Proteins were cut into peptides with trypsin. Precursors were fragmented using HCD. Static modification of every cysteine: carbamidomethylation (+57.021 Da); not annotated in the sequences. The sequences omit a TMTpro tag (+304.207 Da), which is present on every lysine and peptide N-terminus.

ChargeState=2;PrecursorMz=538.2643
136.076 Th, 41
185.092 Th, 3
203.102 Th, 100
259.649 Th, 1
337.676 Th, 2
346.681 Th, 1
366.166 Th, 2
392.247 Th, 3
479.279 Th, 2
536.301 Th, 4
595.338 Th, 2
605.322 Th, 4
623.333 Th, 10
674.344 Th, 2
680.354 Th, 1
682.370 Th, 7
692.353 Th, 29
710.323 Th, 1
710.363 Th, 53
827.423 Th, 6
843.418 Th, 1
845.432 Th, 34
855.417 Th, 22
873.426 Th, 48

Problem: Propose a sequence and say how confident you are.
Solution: SSGSSYPS [99%]

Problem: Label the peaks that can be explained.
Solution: 136.076: imm Y, 185.092: y(2)-H2O, 203.102: y(2), 366.166: y(3), 392.247: b(1), 479.279: b(2), 536.301: b(3), 595.338: a(4), 605.322: b(4)-H2O, 623.333: b(4), 682.370: a(5), 692.353: b(5)-H2O, 710.363: b(5), 845.432: a(6), 855.417: b(6)-H2O, 873.426: b(6)

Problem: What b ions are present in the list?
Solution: b1, b2, b3, b4, b5 and b6.

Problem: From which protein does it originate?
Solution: Trypsin (P00761, Sus scrofa), residues 134 to 141.

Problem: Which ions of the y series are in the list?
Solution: y2 and y3.

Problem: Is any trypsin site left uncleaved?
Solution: No missed sites.